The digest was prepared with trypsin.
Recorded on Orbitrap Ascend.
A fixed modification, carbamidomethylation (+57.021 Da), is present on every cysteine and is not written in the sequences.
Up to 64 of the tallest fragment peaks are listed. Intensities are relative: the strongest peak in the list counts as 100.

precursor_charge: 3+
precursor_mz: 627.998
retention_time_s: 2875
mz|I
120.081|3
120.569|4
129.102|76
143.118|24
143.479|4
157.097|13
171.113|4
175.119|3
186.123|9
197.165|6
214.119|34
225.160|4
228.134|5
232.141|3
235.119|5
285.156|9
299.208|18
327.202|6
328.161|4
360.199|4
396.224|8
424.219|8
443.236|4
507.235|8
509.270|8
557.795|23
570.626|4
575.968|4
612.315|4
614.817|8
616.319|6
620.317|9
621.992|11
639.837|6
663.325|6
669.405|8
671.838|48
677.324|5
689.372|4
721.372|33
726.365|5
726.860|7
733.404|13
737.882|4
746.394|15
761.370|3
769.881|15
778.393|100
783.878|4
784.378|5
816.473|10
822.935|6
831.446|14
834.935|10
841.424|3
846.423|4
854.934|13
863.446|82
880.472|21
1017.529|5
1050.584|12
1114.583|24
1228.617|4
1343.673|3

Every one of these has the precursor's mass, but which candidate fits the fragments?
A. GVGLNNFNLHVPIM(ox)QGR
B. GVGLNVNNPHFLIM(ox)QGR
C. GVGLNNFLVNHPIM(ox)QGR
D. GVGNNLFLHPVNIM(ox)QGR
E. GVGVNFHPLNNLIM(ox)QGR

The answer is GVGLNVNNPHFLIM(ox)QGR, option B. b and y ions that find a matching peak: 12 for A, 21 for B, 12 for C, 10 for D and 11 for E.

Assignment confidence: almost certain, 99%
Interpreted peaks: {"immonium F": 120.081, "a2": 129.102, "int. GL-CO": 143.118, "b2": 157.097, "int. GL": 171.113, "y1": 175.119, "a3": 186.123, "b3": 214.119, "int. LN": 228.134, "y2": 232.141, "int. PH": 235.119, "int. GLN": 285.156, "a4": 299.208, "b4": 327.202, "int. NVN": 328.161, "y3": 360.199, "b5-NH3": 424.219, "y4-CH4SO": 443.236, "y4": 507.235, "y8^2": 509.270, "y9^2": 557.795, "y15^3": 575.968, "y10^2": 614.817, "y5": 620.317, "prec-H2O^3": 621.992, "y11-CH4SO^2": 639.837, "y11-NH3^2": 663.325, "y6-CH4SO": 669.405, "y11^2": 671.838, "y12-CH4SO^2": 689.372, "y12^2": 721.372, "y6": 733.404, "y13-CH4SO^2": 746.394, "y13-NH3^2": 769.881, "y13^2": 778.393, "y7-CH4SO": 816.473, "y15-CH4SO^2": 831.446, "y14^2": 834.935, "y15-NH3^2": 854.934, "y15^2": 863.446, "y7": 880.472, "y8": 1017.529, "y9-CH4SO": 1050.584, "y9": 1114.583, "y10": 1228.617}